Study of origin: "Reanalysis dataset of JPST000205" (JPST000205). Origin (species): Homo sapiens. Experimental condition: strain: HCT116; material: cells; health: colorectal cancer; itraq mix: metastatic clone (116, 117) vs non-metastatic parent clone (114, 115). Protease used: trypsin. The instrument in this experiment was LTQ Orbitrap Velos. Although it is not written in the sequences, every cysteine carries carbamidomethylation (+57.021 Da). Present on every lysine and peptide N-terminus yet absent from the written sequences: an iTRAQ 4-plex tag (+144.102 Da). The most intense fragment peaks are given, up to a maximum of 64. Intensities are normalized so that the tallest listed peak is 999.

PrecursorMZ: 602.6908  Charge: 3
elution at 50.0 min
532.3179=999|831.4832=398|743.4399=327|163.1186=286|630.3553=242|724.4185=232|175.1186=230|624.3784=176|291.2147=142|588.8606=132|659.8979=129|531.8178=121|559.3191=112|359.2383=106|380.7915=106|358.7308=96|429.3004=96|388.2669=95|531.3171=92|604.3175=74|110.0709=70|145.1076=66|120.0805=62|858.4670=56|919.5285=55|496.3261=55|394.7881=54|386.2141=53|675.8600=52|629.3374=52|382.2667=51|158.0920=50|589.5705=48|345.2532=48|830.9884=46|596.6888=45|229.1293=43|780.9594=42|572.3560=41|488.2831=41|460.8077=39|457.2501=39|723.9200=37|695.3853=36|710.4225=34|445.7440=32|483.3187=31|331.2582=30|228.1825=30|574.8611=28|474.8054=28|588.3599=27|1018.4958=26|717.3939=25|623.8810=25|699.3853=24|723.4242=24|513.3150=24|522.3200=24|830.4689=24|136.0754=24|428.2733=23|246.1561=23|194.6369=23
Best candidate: KKVCDIAAELAR
Confidence in the match: 99%
Close rivals: none close
Mods: only the fixed ones
Formula: C70[13C]9H140N21[15N]3O21S
Calculated mass: 1805.0559 Da
Share of listed intensity explained: 55%
Bond coverage: 11 of 11
Protein match: Importin-5 (IPO5, O00410)
Location: 107-118
Taxon: Homo sapiens
Peak labels:
m/z 175.1186: y1
m/z 246.1561: y2
m/z 359.2383: y3
m/z 488.2831: y4
m/z 559.3191: y5
m/z 630.3553: y6
m/z 743.4399: y7
m/z 858.4670: y8
m/z 1018.4958: y9
m/z 695.3853: y11 2+
m/z 345.2532: b2 2+
m/z 394.7881: b3 2+
m/z 474.8054: b4 2+
m/z 532.3179: b5 2+
m/z 588.8606: b6 2+
m/z 624.3784: b7 2+
m/z 659.8979: b8 2+
m/z 724.4185: b9 2+
m/z 780.9594: b10 2+
m/z 158.0920: y1-NH3
m/z 229.1293: y2-NH3
m/z 596.6888: precursor-H2O 3+
m/z 145.1076: tag ion